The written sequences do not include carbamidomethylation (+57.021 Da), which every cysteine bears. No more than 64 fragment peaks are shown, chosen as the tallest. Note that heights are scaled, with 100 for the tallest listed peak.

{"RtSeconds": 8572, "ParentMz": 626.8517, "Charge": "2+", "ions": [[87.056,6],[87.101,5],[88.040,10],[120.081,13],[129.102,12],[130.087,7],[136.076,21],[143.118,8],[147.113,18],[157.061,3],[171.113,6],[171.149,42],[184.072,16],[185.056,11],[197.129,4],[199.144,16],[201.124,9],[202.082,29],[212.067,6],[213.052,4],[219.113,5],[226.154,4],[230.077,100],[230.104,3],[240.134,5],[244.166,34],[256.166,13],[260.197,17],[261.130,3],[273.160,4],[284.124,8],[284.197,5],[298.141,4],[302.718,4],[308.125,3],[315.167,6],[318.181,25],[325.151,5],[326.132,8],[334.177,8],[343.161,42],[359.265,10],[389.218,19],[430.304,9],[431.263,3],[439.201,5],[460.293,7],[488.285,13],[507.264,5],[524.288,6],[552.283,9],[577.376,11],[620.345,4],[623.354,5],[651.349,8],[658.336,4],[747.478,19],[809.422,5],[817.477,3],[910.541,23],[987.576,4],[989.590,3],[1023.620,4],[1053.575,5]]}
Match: NDIYGIFAVLK
How sure: 99%
Elemental formula: C60H93N13O16; Bonds covered: 8 of 10; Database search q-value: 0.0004; Measured neutral mass: 1251.689 Da; Order not shown by the fragments: N1-D2, G5-I6
Peaks accounted for:
  87.056 a1
  88.040 imm(D)
  120.081 imm(F)
  129.102 y1-H2O
  130.087 y1-NH3
  136.076 imm(Y)
  143.118 int. GI-CO
  147.113 y1
  171.113 int. GI
  202.082 a2
  212.067 b2-H2O
  213.052 b2-NH3
  219.113 int. FA
  230.077 b2
  260.197 y2
  284.197 int. AVL
  315.167 a3
  318.181 int. GIF
  325.151 b3-H2O
  326.132 b3-NH3
  334.177 int. IYG
  343.161 b3
  359.265 y3
  389.218 int. GIFA
  430.304 y4
  431.263 int. IFAV
  577.376 y5
  747.478 y7
  910.541 y8
  1023.620 y9

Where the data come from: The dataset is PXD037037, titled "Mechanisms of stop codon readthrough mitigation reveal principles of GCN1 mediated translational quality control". The study covers Caenorhabditis elegans and Homo sapiens. The peptides come from proteins digested with trypsin. These are HCD spectra acquired on Q Exactive HF.